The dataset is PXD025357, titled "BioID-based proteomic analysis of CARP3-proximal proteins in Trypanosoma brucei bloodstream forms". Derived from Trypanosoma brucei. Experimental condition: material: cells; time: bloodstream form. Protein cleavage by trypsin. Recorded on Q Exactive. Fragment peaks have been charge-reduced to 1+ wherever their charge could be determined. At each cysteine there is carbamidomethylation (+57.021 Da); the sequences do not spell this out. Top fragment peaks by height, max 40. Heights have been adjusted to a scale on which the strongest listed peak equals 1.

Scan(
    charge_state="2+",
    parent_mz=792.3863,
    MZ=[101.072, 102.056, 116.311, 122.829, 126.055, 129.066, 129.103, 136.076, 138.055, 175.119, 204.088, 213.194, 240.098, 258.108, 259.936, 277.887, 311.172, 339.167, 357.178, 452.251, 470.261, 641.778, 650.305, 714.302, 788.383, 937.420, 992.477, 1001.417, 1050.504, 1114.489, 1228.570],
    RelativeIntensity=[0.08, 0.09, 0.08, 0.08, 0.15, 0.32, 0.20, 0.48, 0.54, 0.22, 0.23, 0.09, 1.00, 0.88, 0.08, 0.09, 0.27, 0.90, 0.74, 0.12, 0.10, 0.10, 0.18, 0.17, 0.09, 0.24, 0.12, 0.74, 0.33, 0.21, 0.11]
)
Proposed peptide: EQVILGTEYAGEM[Oxidation]K
Assignment confidence: very likely
Runners-up: nothing close
Mods: oxidation on M13
Theoretical neutral mass: 1582.7549 Da
Share of listed intensity explained: 73%
Cleavages seen: 5 of 13
Source protein: Phosphoenolpyruvate carboxykinase (ATP), glycosomal (P13735)
Taxon: Trypanosoma brucei
Annotated peaks: 240.098 b2-H2O, 339.167 b3-H2O, 258.108 b2, 1001.417 y9, 357.178 b3, 136.076 imm Y, 1050.504 y10-CH4SO, 129.066 int AG, 937.420 y9-CH4SO, 1114.489 y10, 129.103 y1-H2O, 714.302 y6, 452.251 b4-H2O, 470.261 b4, 102.056 a1, 101.072 imm Q